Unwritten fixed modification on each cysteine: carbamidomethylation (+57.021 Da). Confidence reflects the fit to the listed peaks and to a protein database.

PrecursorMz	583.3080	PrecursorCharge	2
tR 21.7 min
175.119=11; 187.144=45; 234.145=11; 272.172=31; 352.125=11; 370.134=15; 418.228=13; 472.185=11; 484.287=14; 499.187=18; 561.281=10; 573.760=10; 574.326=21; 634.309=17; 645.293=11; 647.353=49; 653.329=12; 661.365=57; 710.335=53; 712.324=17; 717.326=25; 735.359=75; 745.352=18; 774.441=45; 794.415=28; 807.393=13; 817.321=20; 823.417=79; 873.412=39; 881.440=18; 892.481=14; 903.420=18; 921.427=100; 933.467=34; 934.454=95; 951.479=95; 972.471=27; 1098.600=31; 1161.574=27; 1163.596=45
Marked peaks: 418.228: y4 | 710.335: y6 | 823.417: y7 | 951.479: y8 | 933.467: y8-H2O | 934.454: y8-NH3 | 187.144: a2
Best hit: TIQLEYAEAK (confidence 0.90)
Modifications: none
Theoretical neutral mass: 1164.6027 Da
Explained intensity: 32%
Protein's organism: Chlamydomonas reinhardtii
Precursor neutral mass: 1164.601 Da
Residues whose order the peaks leave open: T1-I2, E5-Y6, A7-K10

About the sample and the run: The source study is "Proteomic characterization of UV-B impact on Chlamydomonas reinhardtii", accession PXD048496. Species of origin: Chlamydomonas reinhardtii. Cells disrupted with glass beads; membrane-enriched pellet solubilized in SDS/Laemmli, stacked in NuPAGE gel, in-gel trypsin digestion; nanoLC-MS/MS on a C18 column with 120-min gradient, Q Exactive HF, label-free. Sample conditions: material: cells, membrane-enriched pellet; treatment: UV-B; time: 16 h; medium: High Salt Medium. Digest: trypsin. Source instrument: Q Exactive HF.